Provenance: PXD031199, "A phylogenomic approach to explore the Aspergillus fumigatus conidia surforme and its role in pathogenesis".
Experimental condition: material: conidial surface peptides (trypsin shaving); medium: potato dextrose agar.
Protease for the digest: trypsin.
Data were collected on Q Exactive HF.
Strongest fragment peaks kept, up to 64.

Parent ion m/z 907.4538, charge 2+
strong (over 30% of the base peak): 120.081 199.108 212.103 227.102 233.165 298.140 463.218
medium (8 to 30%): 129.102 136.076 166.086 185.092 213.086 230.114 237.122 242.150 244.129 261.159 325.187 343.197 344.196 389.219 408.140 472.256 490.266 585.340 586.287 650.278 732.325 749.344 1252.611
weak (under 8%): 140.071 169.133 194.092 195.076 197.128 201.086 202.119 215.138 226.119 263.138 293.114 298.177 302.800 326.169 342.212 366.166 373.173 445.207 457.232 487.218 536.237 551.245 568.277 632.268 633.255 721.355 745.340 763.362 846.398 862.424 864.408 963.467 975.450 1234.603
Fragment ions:
imm F 120.081
imm Y 136.076
y(1) 166.086
a(2) 233.165
y(2) 237.122
b(2) 261.159
internal-PEA 298.140
internal-IQT-H2O 325.187
internal-VPE 326.169
internal-KNV 342.212
internal-IQT 343.197
y(3) 366.166
internal-EDK 373.173
b(3) 389.219
internal-YED 408.140
y(4)-H2O 445.207
y(4) 463.218
b(4)-H2O 472.256
internal-EDKN 487.218
b(4) 490.266
internal-YEDK 536.237
b(5)-H2O 585.340
b(10)-H2O 1234.603
b(10) 1252.611
Candidates: {"FIQTLYEDKNVPEAF": 0.99}
Modified residues: none
Formula: C85H124N18O26
Theoretical neutral mass: 1812.8934 Da
Cleavages seen: 8 of 14
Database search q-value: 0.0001
Protein: SnoaL-like domain-containing protein (NFIA_106720, A1CX32)
Protein positions: 58-72
Specificity: one end was not made by the enzyme
Stretches of unproven order: F1-I2, L5-N10